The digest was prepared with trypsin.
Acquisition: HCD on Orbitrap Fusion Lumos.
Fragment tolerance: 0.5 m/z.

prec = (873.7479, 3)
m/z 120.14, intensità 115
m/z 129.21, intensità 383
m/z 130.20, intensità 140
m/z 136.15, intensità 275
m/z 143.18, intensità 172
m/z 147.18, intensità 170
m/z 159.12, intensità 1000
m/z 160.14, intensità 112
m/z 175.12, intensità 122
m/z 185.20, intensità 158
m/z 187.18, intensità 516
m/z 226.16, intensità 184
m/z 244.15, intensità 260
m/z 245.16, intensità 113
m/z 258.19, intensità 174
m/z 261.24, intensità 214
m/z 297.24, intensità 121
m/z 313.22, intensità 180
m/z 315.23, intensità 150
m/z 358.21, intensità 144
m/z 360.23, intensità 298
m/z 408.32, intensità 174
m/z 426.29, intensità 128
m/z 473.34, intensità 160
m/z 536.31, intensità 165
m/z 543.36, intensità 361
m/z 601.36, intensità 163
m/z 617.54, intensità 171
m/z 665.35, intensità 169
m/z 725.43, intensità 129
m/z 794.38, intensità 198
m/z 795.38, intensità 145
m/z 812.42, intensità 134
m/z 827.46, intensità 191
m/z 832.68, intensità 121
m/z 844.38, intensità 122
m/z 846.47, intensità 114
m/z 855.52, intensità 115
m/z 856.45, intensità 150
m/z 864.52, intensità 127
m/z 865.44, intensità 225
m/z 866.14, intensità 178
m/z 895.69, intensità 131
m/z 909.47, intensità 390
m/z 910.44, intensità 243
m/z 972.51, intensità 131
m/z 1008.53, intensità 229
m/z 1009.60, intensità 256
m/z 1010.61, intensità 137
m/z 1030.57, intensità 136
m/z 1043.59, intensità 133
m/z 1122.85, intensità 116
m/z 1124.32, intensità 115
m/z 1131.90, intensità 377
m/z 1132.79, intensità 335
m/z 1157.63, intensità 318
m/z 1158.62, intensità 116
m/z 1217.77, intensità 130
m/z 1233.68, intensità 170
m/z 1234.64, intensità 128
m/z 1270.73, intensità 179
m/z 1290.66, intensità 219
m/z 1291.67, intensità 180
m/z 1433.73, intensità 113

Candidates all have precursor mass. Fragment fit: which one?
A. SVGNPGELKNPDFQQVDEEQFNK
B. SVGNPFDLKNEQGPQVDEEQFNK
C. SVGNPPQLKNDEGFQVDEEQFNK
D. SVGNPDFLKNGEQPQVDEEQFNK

Option B. The number of matched b and y ions is 14 for A, 19 for B, 13 for C and 16 for D.

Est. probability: 0.99
Peak identities:
159.12: a2
187.18: b2
909.47: y7
129.21: y1-H2O
1131.90: y19(2+)
244.15: b3
1009.60: y17(2+)
910.44: y7 iso1
1008.53: y8
1290.66: y11
261.24: y2
794.38: y6
226.16: b3-H2O
1291.67: y11 iso1
408.32: y3
617.54: y10(2+)
147.18: y1
1233.68: y10
665.35: y5
536.31: y4
601.36: b11(2+)
358.21: b4
812.42: b8-H2O
895.69: y15(2+)
1234.64: y10 iso1
120.14: imm F